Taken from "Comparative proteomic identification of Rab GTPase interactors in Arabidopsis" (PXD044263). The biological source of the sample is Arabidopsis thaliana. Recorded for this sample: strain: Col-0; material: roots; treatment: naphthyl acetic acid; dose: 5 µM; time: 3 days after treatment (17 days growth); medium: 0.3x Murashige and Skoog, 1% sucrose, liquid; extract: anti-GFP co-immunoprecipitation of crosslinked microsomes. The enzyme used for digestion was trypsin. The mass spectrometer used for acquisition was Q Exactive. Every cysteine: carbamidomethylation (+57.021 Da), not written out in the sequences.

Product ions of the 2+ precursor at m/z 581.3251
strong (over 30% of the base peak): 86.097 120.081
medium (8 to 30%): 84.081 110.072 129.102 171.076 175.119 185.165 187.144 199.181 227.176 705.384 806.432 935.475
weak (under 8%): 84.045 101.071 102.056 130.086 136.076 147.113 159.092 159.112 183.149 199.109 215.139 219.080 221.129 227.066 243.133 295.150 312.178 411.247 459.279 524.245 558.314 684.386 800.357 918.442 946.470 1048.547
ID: ILETFFVHR
Confidence in the match: 99%
Runners-up: none in contention
Molecular formula: C56H84N14O13 | Precursor mass error: +1.2 ppm | Matched intensity: 67% | Bonds covered: 7 of 8 | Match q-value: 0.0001 | Residues the ladder does not order: none
Ion assignments: {"y1": 175.119, "y2": 312.178, "y3": 411.247, "y4": 558.314, "y5": 705.384, "y6": 806.432, "y7": 935.475, "b2": 227.176, "y2-NH3": 295.150, "y7-NH3": 918.442, "a2": 199.181, "int(LE-CO)": 215.139, "int(LE)": 243.133, "E-H2O immonium": 84.045, "L/I immonium": 86.097, "E immonium": 102.056, "H immonium": 110.072, "F immonium": 120.081}